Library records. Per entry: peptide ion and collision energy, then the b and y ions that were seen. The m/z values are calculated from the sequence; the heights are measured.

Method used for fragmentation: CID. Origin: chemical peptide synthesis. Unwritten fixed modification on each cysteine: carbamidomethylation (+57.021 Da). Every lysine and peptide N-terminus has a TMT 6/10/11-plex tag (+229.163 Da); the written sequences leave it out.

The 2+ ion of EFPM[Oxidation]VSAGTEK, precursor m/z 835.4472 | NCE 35
359.213 60 b1
376.276 20 y1
506.281 100 b2
663.387 40 y4
734.425 20 y5
1164.613 60 y9
1165.576 40 b9

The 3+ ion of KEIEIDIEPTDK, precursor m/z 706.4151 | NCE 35
345.205 10 y4(2+)
358.739 9 b2(2+)
376.276 20 y1
415.281 5 b3(2+)
466.269 3 y6(2+)
479.802 11 b4(2+)
491.303 5 y2
536.344 4 b5(2+)
592.350 6 y3
593.858 49 b6(2+)
650.400 17 b7(2+)
689.403 36 y4
714.921 100 b8(2+)
763.448 2 b9(2+)
818.446 12 y5
829.555 1 b3
871.485 8 b11(2+)
931.530 14 y6
958.597 3 b4
1046.557 5 y7
1071.681 2 b5
1159.641 2 y8
1186.708 4 b6
1299.792 2 b7
1428.835 5 b8

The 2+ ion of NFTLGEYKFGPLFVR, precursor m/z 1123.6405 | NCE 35
344.213 33 b1
421.256 12 y3
491.282 57 b2
534.340 3 y4
592.329 72 b3
596.874 5 y8(2+)
631.393 28 y5
678.406 52 y9(2+)
688.414 74 y6
705.413 47 b4
706.403 47 b8(2+)
742.927 12 y10(2+)
762.435 31 b5
771.438 29 y11(2+)
779.937 9 b9(2+)
808.448 31 b10(2+)
827.980 3 y12(2+)
835.482 55 y7
856.974 3 b11(2+)
878.503 24 y13(2+)
891.477 98 b6
913.516 12 b12(2+)
952.038 9 y14(2+)
1036.585 100 b14(2+)
1054.541 28 b7
1192.740 36 y8
1355.804 76 y9
1411.799 41 b8
1484.846 16 y10
1541.868 64 y11
1558.867 21 b9
1615.888 12 b10
1654.952 19 y12
1712.941 5 b11
1756.000 12 y13
1826.025 5 b12
1903.068 3 y14
1973.094 3 b13

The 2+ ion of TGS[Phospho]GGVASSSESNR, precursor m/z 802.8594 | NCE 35
289.162 1 y2
331.218 8 b1
376.194 24 y3
383.670 1 y7(2+)
388.239 6 b2
505.237 5 y4
555.238 3 b3
592.269 11 y5
609.243 1 y12(2+)
612.259 2 b4
669.281 7 b5
679.301 15 y6
766.333 31 y7
768.349 31 b6
837.370 39 y8
839.386 20 b7
926.418 2 b8
936.438 8 y9
993.460 8 y10
1013.450 1 b9
1050.481 100 y11
1217.479 2 y12
1229.525 8 b11
1274.501 1 y13
1316.557 1 b12
1430.600 6 b13